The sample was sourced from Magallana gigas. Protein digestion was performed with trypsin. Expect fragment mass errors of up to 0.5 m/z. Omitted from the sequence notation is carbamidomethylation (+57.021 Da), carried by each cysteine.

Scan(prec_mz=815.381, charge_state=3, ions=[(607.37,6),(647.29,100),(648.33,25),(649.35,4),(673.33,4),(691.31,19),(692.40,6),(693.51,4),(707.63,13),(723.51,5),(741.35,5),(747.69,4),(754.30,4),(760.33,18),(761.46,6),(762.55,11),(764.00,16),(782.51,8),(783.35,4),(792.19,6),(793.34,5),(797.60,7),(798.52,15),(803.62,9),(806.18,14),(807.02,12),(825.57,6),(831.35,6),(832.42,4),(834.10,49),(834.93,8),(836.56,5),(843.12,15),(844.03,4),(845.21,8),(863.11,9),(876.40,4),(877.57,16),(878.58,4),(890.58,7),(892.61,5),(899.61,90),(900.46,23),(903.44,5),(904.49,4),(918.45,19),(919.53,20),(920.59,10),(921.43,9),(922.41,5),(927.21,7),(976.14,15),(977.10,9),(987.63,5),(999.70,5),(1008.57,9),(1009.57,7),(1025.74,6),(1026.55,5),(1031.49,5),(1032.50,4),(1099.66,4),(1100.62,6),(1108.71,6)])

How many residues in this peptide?
21 amino acid residues.

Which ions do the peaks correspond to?
y_5+ = 647.29, y_5+ isotope = 648.33, b_6-H2O+ = 673.33, b_6+ = 691.31, b_6+ isotope = 692.40, b_12++ = 707.63, y_6+ = 760.33, y_6+ isotope = 761.46, y_13++ = 762.55, b_13++ = 764.00, b_14-H2O++ = 798.52, y_7+ = 831.35, y_7+ isotope = 832.42, b_15-H2O++ = 834.10, b_15++ = 843.12, y_15++ = 877.57, b_16++ = 899.61, b_8-H2O+ = 903.44, y_8+ = 918.45, y_17++ or b_9+ = 1008.57, y_9+ = 1031.49

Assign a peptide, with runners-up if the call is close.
{"DIAEYVTESQNYLSALPENCK": "99%"}

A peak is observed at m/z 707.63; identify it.
The peak at m/z 707.63 comes from b_12++, that is, the first 12 residues (DIAEYVTESQNY), charge 2+.

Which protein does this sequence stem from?
Dynamin-type G domain-containing protein (A0A8W8K731), residues 45 to 65 (other genes whose proteins hold it: 1).

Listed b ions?
b6, b12, b13, b15 and b16.